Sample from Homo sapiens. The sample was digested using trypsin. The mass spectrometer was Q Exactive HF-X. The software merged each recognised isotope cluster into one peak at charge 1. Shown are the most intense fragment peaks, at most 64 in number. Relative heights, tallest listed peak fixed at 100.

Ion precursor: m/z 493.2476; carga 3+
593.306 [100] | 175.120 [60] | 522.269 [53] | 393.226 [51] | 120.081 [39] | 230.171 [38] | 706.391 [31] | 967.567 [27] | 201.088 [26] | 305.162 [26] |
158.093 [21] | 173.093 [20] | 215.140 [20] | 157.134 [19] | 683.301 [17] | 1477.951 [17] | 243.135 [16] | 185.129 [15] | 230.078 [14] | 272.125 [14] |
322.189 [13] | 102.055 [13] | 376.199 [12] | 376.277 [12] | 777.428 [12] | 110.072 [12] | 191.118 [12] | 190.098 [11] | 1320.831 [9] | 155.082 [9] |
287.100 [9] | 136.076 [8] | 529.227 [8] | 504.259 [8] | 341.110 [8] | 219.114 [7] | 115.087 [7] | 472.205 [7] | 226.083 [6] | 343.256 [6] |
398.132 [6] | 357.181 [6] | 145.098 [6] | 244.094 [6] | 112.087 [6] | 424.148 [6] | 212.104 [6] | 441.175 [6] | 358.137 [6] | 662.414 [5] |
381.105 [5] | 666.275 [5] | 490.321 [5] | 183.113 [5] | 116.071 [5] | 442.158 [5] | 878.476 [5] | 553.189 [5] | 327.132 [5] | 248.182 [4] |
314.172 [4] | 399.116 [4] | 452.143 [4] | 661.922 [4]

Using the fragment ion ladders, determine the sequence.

The uncharged mass of the precursor at m/z 493.2476 (3+) is 1476.721 Da.

With water plus a proton (19.018) as the starting point, the y ladder from the C-terminus reads:
y1 175.120: +156.102 = R
y2 322.189: +147.069 = F
y3 393.226: +71.037 = A
y4 522.269: +129.043 = E
y5 593.306: +71.037 = A
y6 706.391: +113.085 = L/I
y7 777.428: +71.037 = A
y8 878.476: +101.048 = T
MH+ - last y ion: 599.25 = a gap (residues unknown)

The b ions, taken from the N-terminus, build up from a proton (1.007):
b2 243.135: +242.128 = a gap that may be E + L/I (this step gives no order)
b3 357.181: +114.046 = N
b4 472.205: +115.024 = D
b5 529.227: +57.022 = G

Joining the ladders at b 529.227 and y 878.476: 71.03 = A

Combined: [242.128 Da]NDGATALAEAFR. These steps give only the mass of each gap. Leu and Ile weigh the same, so both are written L.

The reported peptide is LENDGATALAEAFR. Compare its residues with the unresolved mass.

The gap of 242.128 is LE, calculated 242.127.
Whole peptide: calculated 1476.721 Da, measured 1476.721.

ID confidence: high, 99%
Assignments: {"Imm-E": 102.055, "Imm-R-NH3": 112.087, "Imm-F": 120.081, "int. AT-CO": 145.098, "int. AT-H2O": 155.082, "int. AL-CO": 157.134, "y1-NH3+": 158.093, "int. AT": 173.093, "y1+": 175.120, "int. AL": 185.129, "int. AF-CO": 191.118, "int. AE": 201.088, "a2+": 215.140, "int. AF": 219.114, "int. EN-H2O": 226.083, "int. ND": 230.078, "b2+": 243.135, "int. EN": 244.094, "int. AEA": 272.125, "int. NDG": 287.100, "y2-NH3+": 305.162, "int. LAE": 314.172, "y2+": 322.189, "b3+": 357.181, "int. NDGA": 358.137, "y3-NH3+": 376.199, "y3+": 393.226, "b4+": 472.205, "y4-H2O+": 504.259, "y4+": 522.269, "b5+": 529.227, "y5+": 593.306, "b7-H2O+": 683.301, "y6+": 706.391, "y7+": 777.428, "y8+": 878.476}